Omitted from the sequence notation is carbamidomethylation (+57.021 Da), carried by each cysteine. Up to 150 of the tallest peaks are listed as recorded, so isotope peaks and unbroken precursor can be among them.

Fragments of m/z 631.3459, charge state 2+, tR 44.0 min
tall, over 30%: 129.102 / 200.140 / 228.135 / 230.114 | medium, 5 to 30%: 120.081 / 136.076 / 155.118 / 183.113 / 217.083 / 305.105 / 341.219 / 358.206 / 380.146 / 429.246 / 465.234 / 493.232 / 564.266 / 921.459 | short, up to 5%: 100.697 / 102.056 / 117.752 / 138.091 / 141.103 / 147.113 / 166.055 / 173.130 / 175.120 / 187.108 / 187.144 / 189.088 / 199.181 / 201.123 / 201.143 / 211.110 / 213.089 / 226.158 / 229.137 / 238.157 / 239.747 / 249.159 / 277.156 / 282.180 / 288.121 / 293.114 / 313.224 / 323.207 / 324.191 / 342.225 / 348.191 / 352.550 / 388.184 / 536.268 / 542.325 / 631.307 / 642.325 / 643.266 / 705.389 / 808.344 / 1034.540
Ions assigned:
230.114 → y2 +PN
358.206 → y3 +K
429.246 → y4 +A
542.325 → y5 +I
705.389 → y6 +Y
921.459 → y8 +SE
1034.540 → y9 +I
228.135 → b2 +NL
341.219 → b3 +I
213.089 → y2-17
211.110 → b2-17
323.207 → b3-18
324.191 → b3-17
200.140 → a2
313.224 → a3
183.113 → internal IS-18
201.123 → internal IS
217.083 → internal SE
249.159 → internal YI-28
277.156 → internal YI
293.114 → internal EY
348.191 → internal YIA
380.146 → internal SEY
102.056 → imm(E)
136.076 → imm(Y)
201.143 → a2+i
229.137 → b2+i
342.225 → b3+i
Ranked matches:
#1 NLISEYIAKPN (firm)
Elemental formula: C57H92N14O18
Theoretical neutral mass: 1260.6714 Da
Protein match: dynamin GTPase (SMACR_08468, A0A8S8ZH50)
Location: 178-188
Species: Sordaria macrospora
Termini: one end was not made by the enzyme
Order not shown by the fragments: N1-L2, S4-E5, P10-N11

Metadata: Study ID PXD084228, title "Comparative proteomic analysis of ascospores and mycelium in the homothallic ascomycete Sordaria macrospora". Source organism: Sordaria macrospora. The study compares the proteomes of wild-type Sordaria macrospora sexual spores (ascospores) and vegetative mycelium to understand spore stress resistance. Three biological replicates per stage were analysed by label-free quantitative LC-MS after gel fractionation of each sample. Sample conditions: genotype: wild type; medium: SWG medium. The protease here was trypsin. Acquisition details: instrument Q Exactive HF, fragmentation HCD.